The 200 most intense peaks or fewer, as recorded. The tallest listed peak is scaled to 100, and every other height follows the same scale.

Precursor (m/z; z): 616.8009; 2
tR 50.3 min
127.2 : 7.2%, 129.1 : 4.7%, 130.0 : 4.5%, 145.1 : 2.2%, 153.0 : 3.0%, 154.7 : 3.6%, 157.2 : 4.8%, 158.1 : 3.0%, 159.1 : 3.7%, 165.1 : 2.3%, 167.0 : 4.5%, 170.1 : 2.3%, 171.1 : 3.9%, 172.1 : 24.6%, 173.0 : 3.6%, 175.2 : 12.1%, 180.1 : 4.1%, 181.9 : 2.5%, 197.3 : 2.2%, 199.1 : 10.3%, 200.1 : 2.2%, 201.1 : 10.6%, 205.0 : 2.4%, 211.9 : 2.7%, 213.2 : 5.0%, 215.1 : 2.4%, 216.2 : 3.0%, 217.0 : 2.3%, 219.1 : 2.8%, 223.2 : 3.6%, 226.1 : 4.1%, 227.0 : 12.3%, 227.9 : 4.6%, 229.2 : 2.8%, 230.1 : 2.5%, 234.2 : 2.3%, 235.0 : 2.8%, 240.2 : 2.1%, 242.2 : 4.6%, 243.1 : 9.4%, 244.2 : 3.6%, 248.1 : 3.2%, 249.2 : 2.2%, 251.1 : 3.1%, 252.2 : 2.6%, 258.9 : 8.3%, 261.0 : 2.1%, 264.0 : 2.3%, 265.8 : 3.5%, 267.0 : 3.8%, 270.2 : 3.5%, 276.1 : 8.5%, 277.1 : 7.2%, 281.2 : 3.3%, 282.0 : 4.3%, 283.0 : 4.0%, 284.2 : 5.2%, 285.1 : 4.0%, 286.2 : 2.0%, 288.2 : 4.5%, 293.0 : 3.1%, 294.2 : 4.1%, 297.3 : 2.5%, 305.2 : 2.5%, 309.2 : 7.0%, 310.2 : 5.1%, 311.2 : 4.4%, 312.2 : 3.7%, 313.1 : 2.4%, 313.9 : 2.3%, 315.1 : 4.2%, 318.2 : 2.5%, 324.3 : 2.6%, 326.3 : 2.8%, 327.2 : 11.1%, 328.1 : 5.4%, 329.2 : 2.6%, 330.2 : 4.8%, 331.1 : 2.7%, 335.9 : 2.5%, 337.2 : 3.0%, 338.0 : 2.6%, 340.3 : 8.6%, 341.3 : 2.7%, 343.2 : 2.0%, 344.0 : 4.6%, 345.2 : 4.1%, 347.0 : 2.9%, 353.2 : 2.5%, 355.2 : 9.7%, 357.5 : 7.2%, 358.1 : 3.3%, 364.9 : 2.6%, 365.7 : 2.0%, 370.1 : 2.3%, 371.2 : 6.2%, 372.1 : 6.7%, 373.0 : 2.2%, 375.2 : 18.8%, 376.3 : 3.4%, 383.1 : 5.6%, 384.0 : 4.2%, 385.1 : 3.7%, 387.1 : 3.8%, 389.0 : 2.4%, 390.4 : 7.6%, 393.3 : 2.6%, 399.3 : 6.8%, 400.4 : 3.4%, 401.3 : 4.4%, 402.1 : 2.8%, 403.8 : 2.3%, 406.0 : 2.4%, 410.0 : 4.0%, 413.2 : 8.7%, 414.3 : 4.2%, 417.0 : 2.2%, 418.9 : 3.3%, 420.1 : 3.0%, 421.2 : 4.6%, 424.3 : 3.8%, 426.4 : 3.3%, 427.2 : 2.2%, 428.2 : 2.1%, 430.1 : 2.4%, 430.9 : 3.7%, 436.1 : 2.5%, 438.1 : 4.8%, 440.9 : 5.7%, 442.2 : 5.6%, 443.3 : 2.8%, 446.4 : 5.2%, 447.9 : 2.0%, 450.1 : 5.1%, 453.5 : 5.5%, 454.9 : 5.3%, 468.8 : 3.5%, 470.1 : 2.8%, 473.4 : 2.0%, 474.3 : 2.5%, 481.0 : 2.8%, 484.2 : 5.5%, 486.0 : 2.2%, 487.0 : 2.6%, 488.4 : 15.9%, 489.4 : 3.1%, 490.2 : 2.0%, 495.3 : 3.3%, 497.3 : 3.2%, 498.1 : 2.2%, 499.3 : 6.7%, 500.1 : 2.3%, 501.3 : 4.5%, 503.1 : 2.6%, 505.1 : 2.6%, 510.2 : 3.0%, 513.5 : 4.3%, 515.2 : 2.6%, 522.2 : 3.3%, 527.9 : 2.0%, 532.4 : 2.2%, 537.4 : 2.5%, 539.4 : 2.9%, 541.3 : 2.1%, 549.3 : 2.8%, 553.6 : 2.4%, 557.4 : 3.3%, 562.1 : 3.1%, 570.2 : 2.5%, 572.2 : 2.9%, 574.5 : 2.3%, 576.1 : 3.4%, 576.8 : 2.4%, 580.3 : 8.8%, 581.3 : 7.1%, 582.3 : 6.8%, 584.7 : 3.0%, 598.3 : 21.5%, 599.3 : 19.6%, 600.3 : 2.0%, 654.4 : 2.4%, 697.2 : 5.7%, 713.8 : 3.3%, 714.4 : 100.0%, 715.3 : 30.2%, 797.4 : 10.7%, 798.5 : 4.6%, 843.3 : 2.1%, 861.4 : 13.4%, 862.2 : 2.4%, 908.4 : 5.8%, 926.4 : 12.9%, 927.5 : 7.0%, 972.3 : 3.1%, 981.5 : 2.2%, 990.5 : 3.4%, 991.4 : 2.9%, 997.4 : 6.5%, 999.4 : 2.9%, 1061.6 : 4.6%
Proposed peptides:
1. GNAEM(ox)PEIVTR (0.99)
Mods: oxidation on M5
Calculated monoisotopic mass: 1231.5867 Da
Mass error: +0.5 ppm
Intensity explained: 28%
Bond coverage: 8 of 10
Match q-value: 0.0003
Source protein: Tocopherol cyclase (LOC101263925, A0A3Q7HS19)
Position in protein: 464-474
Order taken from the database: G1-N2, P6-E7
Fragment annotation: y6 (714.4), y6 M+1 (715.3), b2 (172.1), b6-H2O (598.3), y3 (375.2), y4 (488.4), y7 (861.4), y1 (175.2), b4-NH3 (355.2), b3 (243.1), y2 (276.1), y9 (1061.6), b3-NH3 (226.1), y8 (990.5), y3 M+1 (376.3), y4 M+1 (489.4), a3 (215.1)

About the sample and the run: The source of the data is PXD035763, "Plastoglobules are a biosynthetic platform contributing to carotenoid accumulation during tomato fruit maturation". The analysed material came from Solanum lycopersicum. Conditions of this sample: strain: Micro-Tom; material: fruit plastoglobules. Cleaved with trypsin. The instrument was Orbitrap Exploris 480. Low-resolution MS/MS; allow 0.5 m/z on fragment masses.